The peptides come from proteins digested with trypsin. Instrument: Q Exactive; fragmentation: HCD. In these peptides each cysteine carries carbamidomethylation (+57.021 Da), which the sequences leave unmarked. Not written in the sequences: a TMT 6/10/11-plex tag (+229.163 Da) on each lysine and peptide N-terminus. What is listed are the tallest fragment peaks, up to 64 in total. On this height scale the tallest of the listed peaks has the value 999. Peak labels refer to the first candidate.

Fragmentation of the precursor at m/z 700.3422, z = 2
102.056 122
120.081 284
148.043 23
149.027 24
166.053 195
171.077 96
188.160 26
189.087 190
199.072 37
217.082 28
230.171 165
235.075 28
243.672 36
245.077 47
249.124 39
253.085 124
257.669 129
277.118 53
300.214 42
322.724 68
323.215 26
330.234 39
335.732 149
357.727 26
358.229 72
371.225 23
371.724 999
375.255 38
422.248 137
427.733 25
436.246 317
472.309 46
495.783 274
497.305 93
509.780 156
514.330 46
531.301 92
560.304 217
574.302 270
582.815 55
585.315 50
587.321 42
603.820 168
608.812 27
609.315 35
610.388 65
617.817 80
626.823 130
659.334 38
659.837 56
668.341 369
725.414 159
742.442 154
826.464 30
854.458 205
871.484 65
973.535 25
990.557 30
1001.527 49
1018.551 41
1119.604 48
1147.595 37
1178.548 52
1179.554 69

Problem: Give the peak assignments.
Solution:
166.05	y1
253.09	y2
358.23	b1
514.33	b2
742.44	b4
371.72	b4(2+)
871.48	b5
436.25	b5(2+)
1018.55	b6
509.78	b6(2+)
1147.60	b7
574.30	b7(2+)
617.82	b8(2+)
148.04	y1-H2O
189.09	y2-CH4SO
235.08	y2-H2O
497.31	b2-NH3
610.39	b3-NH3
725.41	b4-NH3
854.46	b5-NH3
427.73	b5-NH3(2+)
1001.53	b6-NH3
608.81	b8-H2O(2+)
330.23	a1
990.56	a6
1119.60	a7
668.34	precursor-CH4SO(2+)
199.07	internal ES-H2O
217.08	internal ES
245.08	internal DE
249.12	internal EF-CO
277.12	internal EF
102.06	imm(E)
120.08	imm(F)
230.17	cleaved tag
609.32	b8-H2O(2+)+i

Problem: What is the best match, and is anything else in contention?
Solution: QRIDEFESM(+15.99) (confidence 99%)

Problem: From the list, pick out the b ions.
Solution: b1, b2, b4, b5, b6, b7 and b8.

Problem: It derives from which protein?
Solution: Ermin (Ermn, Q5EBJ4), residues 270 to 278; number of other genes with the same peptide: 1.